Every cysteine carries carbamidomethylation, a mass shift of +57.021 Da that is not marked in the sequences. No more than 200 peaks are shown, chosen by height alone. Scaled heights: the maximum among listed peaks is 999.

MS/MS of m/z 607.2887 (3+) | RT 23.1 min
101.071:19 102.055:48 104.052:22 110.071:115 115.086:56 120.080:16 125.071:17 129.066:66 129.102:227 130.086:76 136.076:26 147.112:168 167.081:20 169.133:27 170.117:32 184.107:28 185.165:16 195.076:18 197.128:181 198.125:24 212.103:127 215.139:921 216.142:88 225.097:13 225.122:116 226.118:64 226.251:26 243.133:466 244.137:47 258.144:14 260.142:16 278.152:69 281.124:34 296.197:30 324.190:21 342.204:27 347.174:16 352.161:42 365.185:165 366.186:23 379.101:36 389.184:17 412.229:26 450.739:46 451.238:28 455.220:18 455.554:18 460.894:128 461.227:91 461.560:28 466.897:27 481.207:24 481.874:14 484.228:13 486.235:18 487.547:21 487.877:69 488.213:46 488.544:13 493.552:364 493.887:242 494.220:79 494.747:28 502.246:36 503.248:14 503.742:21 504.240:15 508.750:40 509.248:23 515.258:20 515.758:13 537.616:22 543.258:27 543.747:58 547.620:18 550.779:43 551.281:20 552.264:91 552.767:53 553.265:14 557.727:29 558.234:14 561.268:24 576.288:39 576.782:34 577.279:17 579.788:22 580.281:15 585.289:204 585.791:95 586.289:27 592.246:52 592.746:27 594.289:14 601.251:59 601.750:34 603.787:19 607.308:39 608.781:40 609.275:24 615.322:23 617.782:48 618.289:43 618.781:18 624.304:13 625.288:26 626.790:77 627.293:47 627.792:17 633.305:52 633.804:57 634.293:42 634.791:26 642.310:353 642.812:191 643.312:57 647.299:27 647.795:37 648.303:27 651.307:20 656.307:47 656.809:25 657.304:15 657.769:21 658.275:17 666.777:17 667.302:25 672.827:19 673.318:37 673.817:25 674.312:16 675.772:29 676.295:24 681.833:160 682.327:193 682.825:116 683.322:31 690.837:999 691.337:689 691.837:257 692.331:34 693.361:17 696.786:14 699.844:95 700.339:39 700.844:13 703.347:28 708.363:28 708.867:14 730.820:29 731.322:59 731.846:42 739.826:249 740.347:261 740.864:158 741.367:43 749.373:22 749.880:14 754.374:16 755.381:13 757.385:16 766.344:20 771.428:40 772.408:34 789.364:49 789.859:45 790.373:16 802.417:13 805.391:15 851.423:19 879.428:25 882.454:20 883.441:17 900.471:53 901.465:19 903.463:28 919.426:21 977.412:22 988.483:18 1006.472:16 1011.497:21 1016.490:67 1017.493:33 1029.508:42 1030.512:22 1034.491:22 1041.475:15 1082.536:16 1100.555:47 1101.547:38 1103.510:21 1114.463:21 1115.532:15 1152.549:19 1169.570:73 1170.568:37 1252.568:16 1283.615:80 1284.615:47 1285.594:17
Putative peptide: EIVPNS[Phospho]AEERLHSMK
P(correct): 90%
Mods: phosphorylation on S6
Share of listed intensity explained: 61%
Backbone bonds with an ion: 11 of 14
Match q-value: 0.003
Precursor neutral mass: 1818.844 Da
Stretches of unproven order: E1-I2, P4-S6
Ions assigned: 147.112: y1, 278.152: y2, 365.185: y3, 502.246: y4, 615.322: y5, 771.428: y6, 900.471: y7, 450.739: y7(2+), 1029.508: y8, 515.258: y8(2+), 1100.555: y9, 550.779: y9(2+), 739.826: y12(2+), 493.552: y12(3+), 789.364: y13(2+), 243.133: b2, 342.204: b3, 129.102: y1-18, 130.086: y1-17, 260.142: y2-18, 347.174: y3-18, 882.454: y7-18, 883.441: y7-17, 1011.497: y8-18, 1082.536: y9-18, 1169.570: y10-98, 585.289: y10-98(2+), 1283.615: y11-98, 642.310: y11-98(2+), 690.837: y12-98(2+), 730.820: y12-18(2+), 225.122: b2-18, 324.190: b3-18, 693.361: b7-98, 102.055: a1, 215.139: a2, 169.133: VP-28 internal, 184.107: PN-28 internal, 197.128: VP internal, 212.103: PN internal, 225.097: HS internal, 379.101: PNS[Phospho] internal, 104.052: M immonium, 110.071: H immonium, 216.142: a2 13C, 244.137: b2 13C, 366.186: y3 13C, 451.238: y7(2+) 13C, 493.887: y12(3+) 13C, 494.220: y12(3+) 13C2, 503.248: y4 13C, 515.758: y8(2+) 13C, 551.281: y9(2+) 13C, 585.791: y10-98(2+) 13C, 586.289: y10-98(2+) 13C2, 642.812: y11-98(2+) 13C, 643.312: y11-98(2+) 13C2, 691.337: y12-98(2+) 13C, 691.837: y12-98(2+) 13C2, 789.859: y13(2+) 13C, 1030.512: y8 13C, 1170.568: y10-98 13C, 1284.615: y11-98 13C

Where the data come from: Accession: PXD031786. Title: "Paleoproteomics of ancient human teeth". organism=Homo sapiens. Sample conditions: material: ancient tooth. The protease here was trypsin. Instrument: Orbitrap Exploris 480.